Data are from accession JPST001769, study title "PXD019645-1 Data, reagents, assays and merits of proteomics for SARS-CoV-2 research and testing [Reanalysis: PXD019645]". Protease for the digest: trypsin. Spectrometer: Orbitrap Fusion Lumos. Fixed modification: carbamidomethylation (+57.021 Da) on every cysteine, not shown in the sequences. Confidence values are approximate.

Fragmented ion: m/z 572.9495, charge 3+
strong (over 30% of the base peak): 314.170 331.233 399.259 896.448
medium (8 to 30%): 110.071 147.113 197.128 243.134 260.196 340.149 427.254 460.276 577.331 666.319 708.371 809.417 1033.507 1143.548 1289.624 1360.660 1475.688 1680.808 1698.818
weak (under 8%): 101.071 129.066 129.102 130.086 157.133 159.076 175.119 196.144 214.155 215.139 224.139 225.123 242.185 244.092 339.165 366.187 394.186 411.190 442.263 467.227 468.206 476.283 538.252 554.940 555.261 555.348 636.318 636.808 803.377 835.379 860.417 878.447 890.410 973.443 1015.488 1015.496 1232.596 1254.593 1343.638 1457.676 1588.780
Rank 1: QLDAGAQHSTMTSTLR, probability 0.99
Modified residues: none
Calculated monoisotopic mass: 1715.8261 Da
Precursor error: +0.3 ppm
Bonds covered: 12 of 15
Measured neutral mass: 1715.827 Da
Ion assignments: 175.119 -> y1 | 476.283 -> y4 | 577.331 -> y5 | 708.371 -> y6 | 809.417 -> y7 | 896.448 -> y8 | 1033.507 -> y9 | 1232.596 -> y11 | 1289.624 -> y12 | 1360.660 -> y13 | 1475.688 -> y14 | 1588.780 -> y15 | 878.447 -> y8-H2O | 1015.496 -> y9-H2O | 1143.548 -> y10-H2O | 636.808 -> y12-NH3++ | 1343.638 -> y13-NH3 | 1457.676 -> y14-H2O | 224.139 -> b2-H2O | 225.123 -> b2-NH3 | 339.165 -> b3-H2O | 340.149 -> b3-NH3 | 411.190 -> b4-NH3 | 467.227 -> b5-H2O | 468.206 -> b5-NH3 | 666.319 -> b7-H2O | 803.377 -> b8-H2O | 890.410 -> b9-H2O | 101.071 -> a1 | 214.155 -> a2 | 129.066 -> int(AG) | 197.128 -> int(TL-H2O) | 215.139 -> int(TL) | 244.092 -> int(DAG) | 394.186 -> int(GAQH) | 110.071 -> Imm-H